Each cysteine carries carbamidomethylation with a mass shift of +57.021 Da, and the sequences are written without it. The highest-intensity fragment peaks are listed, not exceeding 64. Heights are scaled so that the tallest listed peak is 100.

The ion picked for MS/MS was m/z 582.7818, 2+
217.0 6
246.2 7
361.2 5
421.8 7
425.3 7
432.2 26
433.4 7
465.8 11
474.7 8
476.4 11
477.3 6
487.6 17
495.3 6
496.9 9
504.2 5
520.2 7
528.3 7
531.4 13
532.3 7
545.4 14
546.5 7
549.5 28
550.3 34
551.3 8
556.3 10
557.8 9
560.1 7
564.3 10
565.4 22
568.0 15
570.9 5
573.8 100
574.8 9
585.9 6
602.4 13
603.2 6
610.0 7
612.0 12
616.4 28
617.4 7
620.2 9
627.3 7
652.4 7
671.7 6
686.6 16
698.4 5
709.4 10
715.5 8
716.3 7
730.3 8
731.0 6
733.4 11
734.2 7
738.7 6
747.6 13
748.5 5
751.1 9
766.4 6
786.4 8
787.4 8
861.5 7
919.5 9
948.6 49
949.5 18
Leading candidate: SESNMAIADVK [99%]
Modifications: none; Elemental formula: C47H81N13O19S; Monoisotopic mass: 1163.5492 Da; Mass error: -0.2 ppm; Backbone bonds with an ion: 8 of 10
Peak identities: y2 at 246.2, y3 at 361.2, y4 at 432.2, y4 isotope at 433.4, y5 at 545.4, p-H2O++ at 573.8, b6-H2O at 602.4, y6 at 616.4, y6 isotope at 617.4, b6 at 620.2, b7 at 733.4, y7 at 747.6, y7 isotope at 748.5, b8-H2O at 786.4, y8 at 861.5, b9 at 919.5, y9 at 948.6, y9 isotope at 949.5

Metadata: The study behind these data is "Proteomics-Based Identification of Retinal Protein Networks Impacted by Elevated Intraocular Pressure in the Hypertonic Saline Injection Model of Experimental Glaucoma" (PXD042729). Origin (species): Rattus norvegicus. Conditions of this sample: strain: Brown Norway; material: retina. Cleaved with trypsin. Acquisition was done on LTQ Orbitrap Velos. Fragment masses are of low resolution, good to about 0.5 m/z.